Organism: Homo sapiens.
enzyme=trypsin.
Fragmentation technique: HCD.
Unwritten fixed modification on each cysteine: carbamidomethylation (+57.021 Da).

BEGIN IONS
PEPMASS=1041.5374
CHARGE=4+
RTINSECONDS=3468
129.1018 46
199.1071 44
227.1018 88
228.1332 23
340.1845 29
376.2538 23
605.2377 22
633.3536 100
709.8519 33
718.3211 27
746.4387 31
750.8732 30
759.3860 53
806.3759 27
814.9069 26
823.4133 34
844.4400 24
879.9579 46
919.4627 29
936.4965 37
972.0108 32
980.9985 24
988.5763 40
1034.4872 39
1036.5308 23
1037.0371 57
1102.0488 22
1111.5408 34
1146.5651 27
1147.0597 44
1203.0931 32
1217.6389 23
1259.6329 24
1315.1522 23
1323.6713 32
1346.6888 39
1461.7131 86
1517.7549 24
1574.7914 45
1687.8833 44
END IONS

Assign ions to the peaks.
  376.2538 y3
  633.3536 y6
  746.4387 y7
  988.5763 y9
  1217.6389 y11
  1346.6888 y12
  1461.7131 y13
  1574.7914 y14
  1687.8833 y15
  844.4400 y15²⁺
  980.9985 y17²⁺
  1146.5651 y20²⁺
  1203.0931 y21²⁺
  1259.6329 y22²⁺
  1323.6713 y23²⁺
  227.1018 b2
  340.1845 b3
  806.3759 b7
  919.4627 b8
  1034.4872 b9
  709.8519 b12²⁺
  1517.7549 b13
  759.3860 b13²⁺
  823.4133 b14²⁺
  879.9579 b15²⁺
  936.4965 b16²⁺
  972.0108 b17²⁺
  1036.5308 b18²⁺
  1102.0488 b19²⁺
  129.1018 y1-H2O
  1315.1522 y23-NH3²⁺
  750.8732 b13-NH3²⁺
  814.9069 b14-NH3²⁺
  199.1071 a2
  1037.0371 precursor-H2O⁴⁺
  228.1332 int(IN)
  1147.0597 y20²⁺ M+1

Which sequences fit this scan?
PEINTNHLDKQQVQLLAEMCILIDENDNKIGAETKK
Confidence: confident

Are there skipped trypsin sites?
missed=3; after K10, K29 and K35.

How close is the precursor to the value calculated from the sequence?
The theoretical value, m/z 1041.5332, yields a relative error of +4.0 ppm.